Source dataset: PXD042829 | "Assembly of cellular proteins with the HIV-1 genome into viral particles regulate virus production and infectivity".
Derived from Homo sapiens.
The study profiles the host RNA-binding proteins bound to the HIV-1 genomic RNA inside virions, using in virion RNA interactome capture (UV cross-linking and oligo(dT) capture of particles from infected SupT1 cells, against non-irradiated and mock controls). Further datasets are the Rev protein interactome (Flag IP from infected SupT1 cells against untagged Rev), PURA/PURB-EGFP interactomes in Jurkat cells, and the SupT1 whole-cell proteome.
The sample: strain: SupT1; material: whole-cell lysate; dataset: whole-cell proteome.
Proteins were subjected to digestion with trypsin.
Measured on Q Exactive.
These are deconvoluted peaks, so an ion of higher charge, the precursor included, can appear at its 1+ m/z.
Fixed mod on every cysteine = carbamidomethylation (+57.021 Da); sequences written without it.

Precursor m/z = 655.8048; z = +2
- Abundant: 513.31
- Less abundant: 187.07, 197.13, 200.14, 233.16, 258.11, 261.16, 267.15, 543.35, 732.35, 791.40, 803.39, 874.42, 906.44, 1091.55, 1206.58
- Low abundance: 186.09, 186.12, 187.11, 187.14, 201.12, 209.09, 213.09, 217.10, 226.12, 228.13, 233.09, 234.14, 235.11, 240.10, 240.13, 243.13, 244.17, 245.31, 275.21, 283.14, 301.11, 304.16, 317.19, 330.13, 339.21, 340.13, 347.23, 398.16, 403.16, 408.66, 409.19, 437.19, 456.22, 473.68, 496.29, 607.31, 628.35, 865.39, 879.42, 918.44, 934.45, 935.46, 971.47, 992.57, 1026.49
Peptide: (pyro)-QPMPAAGELEER (highly likely)
Modifications: cyclisation to pyroglutamate on the N-terminus; Formula: C55H87N15O20S; Monoisotopic mass: 1309.5973 Da; Share of listed intensity explained: 13%; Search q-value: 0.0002; Protein match: Formin-like protein 1 (FMNL1, O95466); Residues: 27-38; Taxon: Homo sapiens; Order not fixed by the main ion series: Q1-P2, G7-E10, E11-R12
Ions assigned:
  209.09 b2+
  304.16 y2+
  340.13 b3+
  409.19 a4+
  437.19 b4+
  732.35 y6+
  803.39 y7+
  874.42 y8+
  971.47 y9+